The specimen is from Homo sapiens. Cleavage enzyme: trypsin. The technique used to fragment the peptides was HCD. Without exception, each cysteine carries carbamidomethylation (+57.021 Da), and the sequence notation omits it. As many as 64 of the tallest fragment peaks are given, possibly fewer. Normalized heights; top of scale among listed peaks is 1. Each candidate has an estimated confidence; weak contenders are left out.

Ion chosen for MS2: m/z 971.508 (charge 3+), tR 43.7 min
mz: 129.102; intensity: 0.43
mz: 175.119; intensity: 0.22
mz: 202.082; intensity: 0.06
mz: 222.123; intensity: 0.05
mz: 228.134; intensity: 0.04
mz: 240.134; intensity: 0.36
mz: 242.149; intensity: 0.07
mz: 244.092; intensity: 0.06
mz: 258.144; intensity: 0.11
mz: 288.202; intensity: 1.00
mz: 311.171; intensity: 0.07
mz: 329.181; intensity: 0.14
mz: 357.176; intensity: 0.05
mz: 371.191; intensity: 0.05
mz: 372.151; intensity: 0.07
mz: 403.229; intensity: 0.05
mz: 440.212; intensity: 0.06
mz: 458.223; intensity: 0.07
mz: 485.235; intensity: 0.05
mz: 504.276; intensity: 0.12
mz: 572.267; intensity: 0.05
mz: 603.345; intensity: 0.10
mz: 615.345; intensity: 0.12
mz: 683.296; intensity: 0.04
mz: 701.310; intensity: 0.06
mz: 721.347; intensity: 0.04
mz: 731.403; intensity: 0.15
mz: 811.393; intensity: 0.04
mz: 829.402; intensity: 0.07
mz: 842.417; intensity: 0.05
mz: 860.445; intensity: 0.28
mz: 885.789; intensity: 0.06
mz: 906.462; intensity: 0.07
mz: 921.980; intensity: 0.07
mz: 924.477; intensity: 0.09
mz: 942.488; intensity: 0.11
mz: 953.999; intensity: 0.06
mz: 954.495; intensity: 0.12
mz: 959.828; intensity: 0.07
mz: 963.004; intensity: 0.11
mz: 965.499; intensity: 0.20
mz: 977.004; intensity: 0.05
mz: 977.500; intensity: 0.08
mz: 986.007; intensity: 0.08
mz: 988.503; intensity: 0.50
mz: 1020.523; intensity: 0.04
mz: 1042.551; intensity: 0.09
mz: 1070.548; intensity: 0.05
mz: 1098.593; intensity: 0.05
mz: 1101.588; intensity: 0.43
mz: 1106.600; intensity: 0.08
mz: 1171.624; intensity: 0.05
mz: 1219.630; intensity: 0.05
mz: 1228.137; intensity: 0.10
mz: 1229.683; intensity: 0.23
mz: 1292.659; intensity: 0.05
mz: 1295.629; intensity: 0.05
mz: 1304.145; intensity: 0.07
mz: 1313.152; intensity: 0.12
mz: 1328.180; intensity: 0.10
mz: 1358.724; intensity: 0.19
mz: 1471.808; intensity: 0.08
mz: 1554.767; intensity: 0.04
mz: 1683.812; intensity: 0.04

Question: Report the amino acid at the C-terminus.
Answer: Arginine [R].

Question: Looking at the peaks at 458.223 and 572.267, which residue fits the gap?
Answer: Gap of 114.044 observed, consistent with residue mass 114.043 for asparagine (N).

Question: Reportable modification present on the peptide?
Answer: No, none to report.

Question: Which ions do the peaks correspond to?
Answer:
175.12: y1
288.20: y2
403.23: y3
504.28: y4
603.35: y5
731.40: y6
860.45: y7
988.50: y8
1101.59: y9
1229.68: y10
615.35: y10^2
1358.72: y11
1471.81: y12
921.98: y15^2
986.01: y16^2
1042.55: y17^2
1106.60: y18^2
1228.14: y20^2
1292.66: y21^2
1328.18: y22^2
885.79: y22^3
258.14: b2
329.18: b3
458.22: b4
572.27: b5
701.31: b6
829.40: b7
942.49: b8
1070.55: b9
721.35: b12^2
1554.77: b13
1683.81: b14
842.42: b14^2
906.46: b15^2
963.00: b16^2
1313.15: b22^2
977.00: y16-H2O^2
977.50: y16-NH3^2
1219.63: y20-NH3^2
240.13: b2-H2O
311.17: b3-H2O
440.21: b4-H2O
683.30: b6-H2O
811.39: b7-H2O
924.48: b8-H2O
1295.63: b11-H2O
954.00: b16-H2O^2
954.50: b16-NH3^2
1304.15: b22-H2O^2
965.50: precursor-H2O^3
228.13: internal-QV
242.15: internal-IQ
244.09: internal-EN
357.18: internal-EQV
371.19: internal-EQL
372.15: internal-QNE
485.24: internal-IQNE

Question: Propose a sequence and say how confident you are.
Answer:
1) EKAENEKIQNEQLEKLQEQVTDLR	99%